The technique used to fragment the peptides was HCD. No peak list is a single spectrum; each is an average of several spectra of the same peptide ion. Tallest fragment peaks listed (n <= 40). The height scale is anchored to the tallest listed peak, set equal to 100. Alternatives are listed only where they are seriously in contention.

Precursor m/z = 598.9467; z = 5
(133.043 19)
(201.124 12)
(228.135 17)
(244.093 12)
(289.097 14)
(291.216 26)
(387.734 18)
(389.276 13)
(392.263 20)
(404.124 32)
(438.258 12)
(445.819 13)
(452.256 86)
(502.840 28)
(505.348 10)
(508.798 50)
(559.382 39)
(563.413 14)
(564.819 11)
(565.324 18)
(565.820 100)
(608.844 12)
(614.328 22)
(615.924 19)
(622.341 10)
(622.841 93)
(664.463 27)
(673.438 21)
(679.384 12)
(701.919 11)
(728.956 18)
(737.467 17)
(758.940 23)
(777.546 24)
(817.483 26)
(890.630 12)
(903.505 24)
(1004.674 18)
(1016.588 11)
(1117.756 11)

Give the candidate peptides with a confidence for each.
[iTRAQ4plex]-K[iTRAQ4plex]VEEELNNIC[Carbamidomethyl]QDILNLLTK[iTRAQ4plex]K[iTRAQ4plex]
Reliability: 0.99
Other candidates: -

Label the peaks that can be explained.
y1 291.22
y2 563.41
y3 664.46
y4 777.55
y4++ 389.28
y5 890.63
y5++ 445.82
y6 1004.67
y6++ 502.84
y7 1117.76
y7++ 559.38
y8++ 615.92
y9++ 673.44
y10++ 737.47
y11++ 817.48
b4++ 387.73
b5 903.51
b5++ 452.26
b6 1016.59
b6++ 508.80
b7++ 565.82
b8++ 622.84
b9++ 679.38
y10-NH3++ 728.96
b8-NH3++ 614.33
int. LN 228.14
int. QD 244.09
int. C[Carbamidomethyl]Q 289.10
int. C[Carbamidomethyl]QD 404.12
immonium C(cam) 133.04

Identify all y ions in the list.
y1, y2, y3, y4, y5, y6, y7, y8, y9, y10 and y11.

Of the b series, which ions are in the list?
b4, b5, b6, b7, b8 and b9.